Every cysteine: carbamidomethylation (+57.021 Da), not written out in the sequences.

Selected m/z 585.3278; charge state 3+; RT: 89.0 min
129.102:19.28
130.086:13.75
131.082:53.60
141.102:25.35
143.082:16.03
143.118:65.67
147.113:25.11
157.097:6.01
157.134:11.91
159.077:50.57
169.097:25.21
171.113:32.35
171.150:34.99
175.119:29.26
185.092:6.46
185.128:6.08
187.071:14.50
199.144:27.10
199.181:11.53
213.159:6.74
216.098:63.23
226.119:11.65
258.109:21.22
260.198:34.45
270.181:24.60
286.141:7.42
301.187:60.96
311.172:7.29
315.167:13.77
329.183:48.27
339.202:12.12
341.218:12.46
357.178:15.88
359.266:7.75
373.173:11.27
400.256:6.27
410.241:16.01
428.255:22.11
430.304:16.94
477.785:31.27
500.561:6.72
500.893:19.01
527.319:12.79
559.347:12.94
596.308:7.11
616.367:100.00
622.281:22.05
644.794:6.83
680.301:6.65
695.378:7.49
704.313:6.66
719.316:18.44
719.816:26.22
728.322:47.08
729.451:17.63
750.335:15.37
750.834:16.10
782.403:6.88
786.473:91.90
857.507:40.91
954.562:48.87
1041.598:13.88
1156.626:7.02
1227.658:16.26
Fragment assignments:
147.113 → y1 +K
260.198 → y2 +L
359.266 → y3 +V
430.304 → y4 +A
559.347 → y5 +E
616.367 → y6 +G
729.451 → y7 +L
786.473 → y8 +G
857.507 → y9 +A
954.562 → y10 +P
477.785 → y10^2+
1041.598 → y11 +S
1156.626 → y12 +D
1227.658 → y13 +A
159.077 → b2 +SA
216.098 → b3 +G
329.183 → b4 +I
428.255 → b5 +V
527.319 → b6 +V
129.102 → y1-18
130.086 → y1-17
311.172 → b4-18
410.241 → b5-18
695.378 → b8-18
782.403 → b9-18
131.082 → a2
301.187 → a4
400.256 → a5
141.102 → internal-PA-28
143.118 → internal-GI-28
157.097 → internal-SP-28
169.097 → internal-PA
171.113 → internal-GI
171.150 → internal-VV-28
185.092 → internal-SP
187.071 → internal-AD
199.144 → internal-VV
213.159 → internal-IV
226.119 → internal-PAG
258.109 → internal-GEA
270.181 → internal-GIV
286.141 → internal-VAD
339.202 → internal-PAGL
341.218 → internal-AGIV
357.178 → internal-GLGE
373.173 → internal-VADS
Proposed peptide: SAGIVVADSPAGLGEAVLK (near certain, 99%)
Formula: C77H132N20O26
Calculated mass: 1752.9622 Da
Precursor error: -0.3 ppm
Bonds covered: 17 of 18
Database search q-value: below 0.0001
Protein match: Succinate--CoA ligase [ADP-forming] subunit alpha (sucD, A1AZH6)

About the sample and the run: The origin of the sample is Paracoccus denitrificans PD1222. Sample details: strain: PD1222; material: cells; time: mid-exponential phase; extract: SDS lysate, tryptic peptides (SP3). The protease used was trypsin. Acquisition instrument: Q Exactive.